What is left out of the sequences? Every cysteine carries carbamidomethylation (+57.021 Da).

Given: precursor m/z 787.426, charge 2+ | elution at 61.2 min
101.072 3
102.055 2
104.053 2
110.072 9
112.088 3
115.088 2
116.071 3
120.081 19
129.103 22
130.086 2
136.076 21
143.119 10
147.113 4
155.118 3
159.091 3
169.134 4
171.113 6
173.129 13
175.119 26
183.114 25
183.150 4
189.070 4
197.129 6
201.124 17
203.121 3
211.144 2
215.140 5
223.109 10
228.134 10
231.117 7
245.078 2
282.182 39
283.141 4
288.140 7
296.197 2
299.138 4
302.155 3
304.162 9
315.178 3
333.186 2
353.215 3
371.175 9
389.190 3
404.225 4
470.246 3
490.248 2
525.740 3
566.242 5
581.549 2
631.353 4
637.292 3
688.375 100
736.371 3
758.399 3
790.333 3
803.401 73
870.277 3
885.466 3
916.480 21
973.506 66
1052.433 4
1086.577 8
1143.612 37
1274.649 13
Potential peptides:
1. VTVMGLGLN(deam)GGGLASAR (99%)
Modifications: deamidation on N9
Calculated mass: 1572.8294 Da
Matched intensity: 72%
Bonds covered: 12 of 16
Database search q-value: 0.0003
Measured neutral mass: 1572.837 Da
Assigned peaks:
101.072 3 ?
102.055 2 ?
104.053 2 Imm-M
110.072 9 ?
112.088 3 Imm-R-NH3
115.088 2 ?
116.071 3 ?
120.081 19 ?
129.103 22 ?
130.086 2 ?
136.076 21 ?
143.119 10 internal GL-CO
147.113 4 ?
155.118 3 ?
159.091 3 ?
169.134 4 ?
171.113 6 internal GL
173.129 13 a2+
175.119 26 y1+
183.114 25 b2-H2O+
183.150 4 ?
189.070 4 internal MG
197.129 6 ?
201.124 17 b2+
203.121 3 internal VM-CO
211.144 2 ?
215.140 5 ?
223.109 10 ?
228.134 10 internal GLG
231.117 7 internal VM
245.078 2 ?
282.182 39 b3-H2O+
283.141 4 ?
288.140 7 internal VMG
296.197 2 ?
299.138 4 ?
302.155 3 internal MGL
304.162 9 ?
315.178 3 y3-H2O+
333.186 2 y3+
353.215 3 ?
371.175 9 ?
389.190 3 ?
404.225 4 y4+
470.246 3 b5-H2O+
490.248 2 ?
525.740 3 ?
566.242 5 ?
581.549 2 ?
631.353 4 y7+
637.292 3 ?
688.375 100 y8+
736.371 3 ?
758.399 3 ?
790.333 3 ?
803.401 73 y9+
870.277 3 ?
885.466 3 ?
916.480 21 y10+
973.506 66 y11+
1052.433 4 ?
1086.577 8 y12+
1143.612 37 y13+
1274.649 13 y14+

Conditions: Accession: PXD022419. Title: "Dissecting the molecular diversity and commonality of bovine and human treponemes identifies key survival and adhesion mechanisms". Recorded for this sample: material: cell pellet. Digestion protease: trypsin. What were the spectra measured on? Q Exactive.